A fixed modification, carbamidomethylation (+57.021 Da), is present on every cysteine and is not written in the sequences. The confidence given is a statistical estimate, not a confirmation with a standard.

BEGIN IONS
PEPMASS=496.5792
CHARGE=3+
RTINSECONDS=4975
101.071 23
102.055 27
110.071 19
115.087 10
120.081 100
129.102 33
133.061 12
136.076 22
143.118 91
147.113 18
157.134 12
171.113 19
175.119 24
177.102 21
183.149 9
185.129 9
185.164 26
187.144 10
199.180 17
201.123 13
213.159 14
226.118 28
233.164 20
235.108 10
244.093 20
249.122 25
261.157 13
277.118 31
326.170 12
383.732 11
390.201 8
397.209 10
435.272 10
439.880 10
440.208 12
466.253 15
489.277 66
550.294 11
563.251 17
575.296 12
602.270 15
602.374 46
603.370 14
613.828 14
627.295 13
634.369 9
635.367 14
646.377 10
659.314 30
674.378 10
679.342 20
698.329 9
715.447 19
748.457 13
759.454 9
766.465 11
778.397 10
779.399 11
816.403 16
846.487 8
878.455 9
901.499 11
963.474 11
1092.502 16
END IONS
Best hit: GIPQEFHEDIFR
Reliability: 0.99
Modified residues: none
Calculated monoisotopic mass: 1486.7205 Da
Precursor mass error: -3.2 ppm
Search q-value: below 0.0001
Precursor neutral mass: 1486.716 Da
Stretches of unproven order: G1-I2, P3-Q4, I10-F11
Assigned peaks: 101.07 immonium Q | 102.06 immonium E | 110.07 immonium H | 120.08 immonium F | 143.12 a2 | 171.11 b2 | 175.12 y1 | 435.27 y3 | 439.88 y10 3+ | 550.29 y4 | 602.27 y9-NH3 2+ | 659.31 y10 2+ | 679.34 y5 | 816.40 y6 | 963.47 y7 | 1092.50 y8

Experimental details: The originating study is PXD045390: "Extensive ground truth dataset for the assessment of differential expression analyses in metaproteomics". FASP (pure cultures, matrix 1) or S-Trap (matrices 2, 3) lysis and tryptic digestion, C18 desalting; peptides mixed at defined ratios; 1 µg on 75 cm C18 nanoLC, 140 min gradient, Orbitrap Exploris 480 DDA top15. Digest: trypsin. Acquisition: HCD on Orbitrap Exploris 480.